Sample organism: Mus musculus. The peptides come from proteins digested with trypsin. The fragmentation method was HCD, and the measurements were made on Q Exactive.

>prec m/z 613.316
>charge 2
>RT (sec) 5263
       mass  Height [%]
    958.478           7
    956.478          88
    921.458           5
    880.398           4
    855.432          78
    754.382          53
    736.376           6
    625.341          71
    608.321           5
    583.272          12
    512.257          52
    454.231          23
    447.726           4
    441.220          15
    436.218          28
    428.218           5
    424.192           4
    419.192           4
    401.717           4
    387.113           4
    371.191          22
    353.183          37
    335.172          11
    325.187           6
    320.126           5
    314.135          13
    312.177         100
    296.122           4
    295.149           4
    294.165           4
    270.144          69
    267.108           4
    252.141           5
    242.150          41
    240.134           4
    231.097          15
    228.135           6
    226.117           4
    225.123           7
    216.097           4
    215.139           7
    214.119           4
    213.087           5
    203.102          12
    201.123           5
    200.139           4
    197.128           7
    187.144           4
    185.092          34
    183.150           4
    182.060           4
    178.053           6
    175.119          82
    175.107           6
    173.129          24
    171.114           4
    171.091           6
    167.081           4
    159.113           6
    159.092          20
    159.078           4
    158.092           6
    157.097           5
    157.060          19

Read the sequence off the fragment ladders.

For precursor m/z 613.316 and charge 2+: neutral mass 1224.617 Da.

y ions read from the C-terminal end; the starting point is water plus a proton (19.018):
y1 175.119: +156.101 = R
y2 312.177: +137.058 = H
y3 441.220: +129.043 = E
y4 512.257: +71.037 = A
y5 625.341: +113.084 = L/I
y6 754.382: +129.041 = E
y7 855.432: +101.050 = T
y8 956.478: +101.046 = T
Last y -> MH+ (whole peptide): 269.15 = an unassigned stretch

b series from the N-terminal end, starting value H+ (1.007):
b1 157.060: +156.053 = Q with the terminal +27.99
b2 270.144: +113.084 = L/I
b3 371.191: +101.047 = T

The matching peptide is (fo)-QITTELAEHR; 1224.610 Da is its calculated mass. These steps cannot tell L from I.

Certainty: strong
Assigned peaks: b1 = 157.060, y1-NH3 = 158.092, int TT-CO = 175.107, y1 = 175.119, int TT-H2O = 185.092, int IT-CO = 187.144, int IT-H2O = 197.128, int TT = 203.102, int TE-H2O = 213.087, int IT = 215.139, int TE = 231.097, a2 = 242.150, int EH = 267.108, b2 = 270.144, y2-H2O = 294.165, y2-NH3 = 295.149, y2 = 312.177, b3-H2O = 353.183, b3 = 371.191, y3-NH3 = 424.192, y7 2+ = 428.218, y3 = 441.220, b4-H2O = 454.231, y4 = 512.257, b5-H2O = 583.272, y5 = 625.341, y6-H2O = 736.376, y6 = 754.382, y7 = 855.432, y8 = 956.478